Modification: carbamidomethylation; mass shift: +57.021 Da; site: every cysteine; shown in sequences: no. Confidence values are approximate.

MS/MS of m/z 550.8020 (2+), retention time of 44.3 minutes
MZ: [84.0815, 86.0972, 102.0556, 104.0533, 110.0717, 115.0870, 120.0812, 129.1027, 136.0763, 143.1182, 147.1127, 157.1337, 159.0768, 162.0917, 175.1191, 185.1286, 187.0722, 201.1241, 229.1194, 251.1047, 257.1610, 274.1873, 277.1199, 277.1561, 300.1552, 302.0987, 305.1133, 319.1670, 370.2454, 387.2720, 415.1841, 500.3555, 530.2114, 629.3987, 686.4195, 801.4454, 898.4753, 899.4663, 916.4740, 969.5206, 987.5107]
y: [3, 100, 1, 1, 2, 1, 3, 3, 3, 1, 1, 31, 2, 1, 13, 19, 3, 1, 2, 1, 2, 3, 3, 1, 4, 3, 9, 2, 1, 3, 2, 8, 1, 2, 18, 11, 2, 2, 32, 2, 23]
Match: IADDGELLVR (0.99)
Modified residues: none
Molecular formula: C47H81N13O17
Intensity explained: 87%
Bonds covered: 9 of 9
From protein: Long-chain-fatty-acid--CoA ligase (MXAN_3518, Q1D6L1)
Neutral mass: 1099.589 Da
Residues the ladder does not order: none
Fragment matches: 175.1191 [y1], 274.1873 [y2], 387.2720 [y3], 500.3555 [y4], 629.3987 [y5], 686.4195 [y6], 801.4454 [y7], 916.4740 [y8], 987.5107 [y9], 185.1286 [b2], 300.1552 [b3], 415.1841 [b4], 257.1610 [y2-NH3], 370.2454 [y3-NH3], 157.1337 [a2], 159.0768 [int. AD-CO], 187.0722 [int. AD], 302.0987 [int. ADD], 86.0972 [L/I immonium], 102.0556 [E immonium]

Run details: Sample species: Myxococcus xanthus DK 1622. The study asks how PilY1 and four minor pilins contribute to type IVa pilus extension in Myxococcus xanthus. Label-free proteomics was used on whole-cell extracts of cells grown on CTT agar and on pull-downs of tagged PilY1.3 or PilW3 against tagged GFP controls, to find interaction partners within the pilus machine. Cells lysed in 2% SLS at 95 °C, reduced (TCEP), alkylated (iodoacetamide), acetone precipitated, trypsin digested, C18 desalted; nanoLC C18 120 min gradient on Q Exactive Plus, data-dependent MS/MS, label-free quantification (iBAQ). Recorded for this sample: strain: DK1622 derivative. Proteins were subjected to digestion with trypsin.